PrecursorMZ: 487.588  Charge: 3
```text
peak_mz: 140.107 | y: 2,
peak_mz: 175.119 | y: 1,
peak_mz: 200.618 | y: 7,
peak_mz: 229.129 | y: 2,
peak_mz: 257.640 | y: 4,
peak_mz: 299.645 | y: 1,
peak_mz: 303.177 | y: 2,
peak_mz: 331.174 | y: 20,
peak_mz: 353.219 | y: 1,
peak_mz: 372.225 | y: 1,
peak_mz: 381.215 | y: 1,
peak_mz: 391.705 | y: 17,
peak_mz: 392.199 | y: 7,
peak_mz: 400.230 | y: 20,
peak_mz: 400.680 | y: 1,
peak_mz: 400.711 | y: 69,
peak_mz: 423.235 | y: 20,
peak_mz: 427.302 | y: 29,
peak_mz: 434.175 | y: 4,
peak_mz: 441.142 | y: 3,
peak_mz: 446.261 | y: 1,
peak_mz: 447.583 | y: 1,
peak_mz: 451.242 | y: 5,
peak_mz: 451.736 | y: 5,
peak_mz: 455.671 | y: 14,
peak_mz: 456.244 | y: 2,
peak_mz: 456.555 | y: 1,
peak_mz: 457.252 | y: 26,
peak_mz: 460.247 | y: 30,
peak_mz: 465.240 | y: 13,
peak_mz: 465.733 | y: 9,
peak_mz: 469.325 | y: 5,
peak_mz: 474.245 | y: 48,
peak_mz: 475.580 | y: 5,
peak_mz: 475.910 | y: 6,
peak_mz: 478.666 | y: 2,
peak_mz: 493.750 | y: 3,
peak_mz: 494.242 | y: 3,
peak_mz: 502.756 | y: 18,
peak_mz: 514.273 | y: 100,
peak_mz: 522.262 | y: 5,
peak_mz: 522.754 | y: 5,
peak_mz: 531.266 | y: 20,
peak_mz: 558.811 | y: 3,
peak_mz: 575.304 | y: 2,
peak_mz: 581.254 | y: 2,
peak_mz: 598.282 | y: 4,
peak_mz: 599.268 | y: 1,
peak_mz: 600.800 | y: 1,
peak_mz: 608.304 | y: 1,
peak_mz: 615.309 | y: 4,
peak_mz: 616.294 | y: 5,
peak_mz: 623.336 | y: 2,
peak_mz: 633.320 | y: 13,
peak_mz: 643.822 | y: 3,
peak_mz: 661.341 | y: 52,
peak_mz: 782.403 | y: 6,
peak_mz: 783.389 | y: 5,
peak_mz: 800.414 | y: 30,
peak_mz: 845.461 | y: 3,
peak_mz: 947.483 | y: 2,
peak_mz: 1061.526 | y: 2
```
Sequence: QSESK[Propionyl]K[Propionyl]FGGPGAR
Conf.: 0.85
Alternative assignments: something unlisted, 0.15
Intensity explained: 79%; Source protein: 30S ribosomal protein S9 (rps9p, A0A060HLY8); Location: 136-148; Order taken from the database: Q1-S2, S4-K5
Fragment ions:
m/z 175.119: y1
m/z 200.618: y4++
m/z 229.129: y5++
m/z 257.640: y6++
m/z 299.645: b5-H2O++
m/z 303.177: y3
m/z 331.174: y7++
m/z 391.705: b6-H2O++
m/z 392.199: b6-NH3++
m/z 400.230: y4
m/z 400.711: b6++
m/z 423.235: y8++
m/z 457.252: y5
m/z 465.240: b7-H2O++
m/z 465.733: b7-NH3++
m/z 474.245: b7++
m/z 493.750: b8-H2O++
m/z 494.242: b8-NH3++
m/z 502.756: b8++
m/z 514.273: y6
m/z 522.262: b9-H2O++
m/z 522.754: b9-NH3++
m/z 531.266: b9++
m/z 558.811: y10++
m/z 598.282: b5-H2O
m/z 599.268: b5-NH3
m/z 608.304: b11++
m/z 616.294: b5
m/z 623.336: y11++
m/z 643.822: b12++
m/z 661.341: y7
m/z 782.403: b6-H2O
m/z 783.389: b6-NH3
m/z 800.414: b6
m/z 845.461: y8
m/z 947.483: b7
m/z 1061.526: b9

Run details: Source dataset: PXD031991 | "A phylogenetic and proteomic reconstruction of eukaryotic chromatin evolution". The proteins underwent trypsin digestion. Acquired on Orbitrap Fusion Lumos with CID.